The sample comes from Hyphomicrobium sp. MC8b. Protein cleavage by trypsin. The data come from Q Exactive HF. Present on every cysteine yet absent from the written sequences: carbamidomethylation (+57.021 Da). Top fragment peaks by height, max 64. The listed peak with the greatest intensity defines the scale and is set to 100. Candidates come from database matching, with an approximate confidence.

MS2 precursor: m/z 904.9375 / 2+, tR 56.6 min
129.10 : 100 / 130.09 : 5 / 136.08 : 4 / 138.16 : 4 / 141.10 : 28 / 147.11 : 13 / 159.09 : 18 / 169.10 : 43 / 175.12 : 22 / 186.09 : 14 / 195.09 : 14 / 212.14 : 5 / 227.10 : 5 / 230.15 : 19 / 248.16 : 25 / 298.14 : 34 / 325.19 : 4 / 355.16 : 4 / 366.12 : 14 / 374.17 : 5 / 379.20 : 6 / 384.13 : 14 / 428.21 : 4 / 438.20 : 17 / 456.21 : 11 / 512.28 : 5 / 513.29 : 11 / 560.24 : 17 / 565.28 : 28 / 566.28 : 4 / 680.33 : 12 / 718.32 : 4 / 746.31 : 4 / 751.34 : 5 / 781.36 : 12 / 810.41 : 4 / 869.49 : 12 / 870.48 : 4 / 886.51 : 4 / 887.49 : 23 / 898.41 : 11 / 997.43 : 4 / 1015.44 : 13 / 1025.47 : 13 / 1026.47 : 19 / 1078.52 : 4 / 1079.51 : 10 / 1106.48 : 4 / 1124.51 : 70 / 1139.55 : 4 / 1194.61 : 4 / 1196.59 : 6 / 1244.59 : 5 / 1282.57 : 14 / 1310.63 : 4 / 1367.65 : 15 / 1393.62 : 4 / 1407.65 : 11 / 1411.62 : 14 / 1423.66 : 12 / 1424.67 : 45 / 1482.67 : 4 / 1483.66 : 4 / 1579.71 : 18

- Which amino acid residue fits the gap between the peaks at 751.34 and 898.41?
  The gap comes to 147.07. The residue that fits is phenylalanine (F), residue mass 147.07.

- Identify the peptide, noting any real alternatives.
  TKPAEGTPEFADWMTK - very likely

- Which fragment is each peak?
  129.10 -> y1-H2O | 130.09 -> y1-NH3 | 147.11 -> y1 | 159.09 -> imm(W) | 212.14 -> b2-H2O | 230.15 -> b2 | 248.16 -> y2 | 298.14 -> int PAE | 355.16 -> int PAEG | 374.17 -> int PEF | 379.20 -> y3 | 456.21 -> int PAEGT | 560.24 -> int PEFAD | 565.28 -> y4 | 751.34 -> y6 | 781.36 -> b14++ | 898.41 -> y7 | 1106.48 -> y9-H2O | 1124.51 -> y9 | 1244.59 -> b12 | 1282.57 -> y11 | 1393.62 -> y12-H2O | 1411.62 -> y12 | 1482.67 -> y13 | 1579.71 -> y14